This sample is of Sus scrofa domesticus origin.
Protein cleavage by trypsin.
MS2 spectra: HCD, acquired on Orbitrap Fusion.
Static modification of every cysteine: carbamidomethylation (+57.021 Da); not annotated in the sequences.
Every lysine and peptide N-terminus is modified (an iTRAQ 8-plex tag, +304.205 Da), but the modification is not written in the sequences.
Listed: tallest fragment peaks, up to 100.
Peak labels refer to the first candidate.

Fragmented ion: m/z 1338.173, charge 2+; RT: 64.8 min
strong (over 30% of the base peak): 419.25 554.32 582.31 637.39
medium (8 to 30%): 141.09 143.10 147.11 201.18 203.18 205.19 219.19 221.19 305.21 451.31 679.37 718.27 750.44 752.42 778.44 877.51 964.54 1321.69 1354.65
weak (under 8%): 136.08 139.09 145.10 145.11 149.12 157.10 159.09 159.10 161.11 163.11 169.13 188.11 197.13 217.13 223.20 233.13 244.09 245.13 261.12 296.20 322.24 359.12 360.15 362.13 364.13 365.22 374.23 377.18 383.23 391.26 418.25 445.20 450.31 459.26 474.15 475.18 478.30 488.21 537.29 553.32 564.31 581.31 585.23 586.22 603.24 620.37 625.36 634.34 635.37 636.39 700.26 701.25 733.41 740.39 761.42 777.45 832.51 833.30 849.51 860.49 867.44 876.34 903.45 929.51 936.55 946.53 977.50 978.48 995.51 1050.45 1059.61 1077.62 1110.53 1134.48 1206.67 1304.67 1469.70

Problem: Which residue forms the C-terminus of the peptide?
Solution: The residue is lysine (K).

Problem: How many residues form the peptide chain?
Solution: Length: 17 residues.

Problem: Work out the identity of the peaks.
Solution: 136.08 -> imm Y; 159.09 -> imm W; 169.13 -> int(PV-CO); 197.13 -> int(PV); 217.13 -> int(PF-CO); 244.09 -> int(DQ); 245.13 -> int(PF); 261.12 -> int(YP); 296.20 -> int(PVV); 359.12 -> int(DQD); 360.15 -> int(DPF); 383.23 -> int(PVVS); 391.26 -> a1; 419.25 -> b1; 451.31 -> y1; 459.26 -> int(YPVV); 474.15 -> int(DQDD); 475.18 -> int(DPFD); 488.21 -> int(PFDQ); 554.32 -> a2; 564.31 -> b2-H2O; 582.31 -> b2; 603.24 -> int(PFDQD); 620.37 -> y2-NH3; 637.39 -> y2; 679.37 -> b3; 718.27 -> int(PFDQDD); 750.44 -> a4; 752.42 -> y3; 761.42 -> b4-NH3; 778.44 -> b4; 849.51 -> a5; 867.44 -> y4; 877.51 -> b5; 936.55 -> a6; 946.53 -> b6-H2O; 964.54 -> b6; 977.50 -> y5-H2O; 978.48 -> y5-NH3; 995.51 -> y5; 1059.61 -> b7-H2O; 1077.62 -> b7; 1110.53 -> y6; 1206.67 -> b8; 1304.67 -> b9-NH3; 1321.69 -> b9; 1354.65 -> y8

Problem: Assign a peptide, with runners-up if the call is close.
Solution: NYPVVSIEDPFDQDDWK (prob. 0.99)

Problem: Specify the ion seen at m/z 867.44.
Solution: That's y4 at m/z 867.44, in other words the last 4 residues (DDWK), charge 1+.

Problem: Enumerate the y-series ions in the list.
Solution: y1, y2, y3, y4, y5, y6 and y8.

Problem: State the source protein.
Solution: Beta-enolase (ENO3, Q1KYT0), residues 286 to 302 (other genes whose proteins hold it: 5).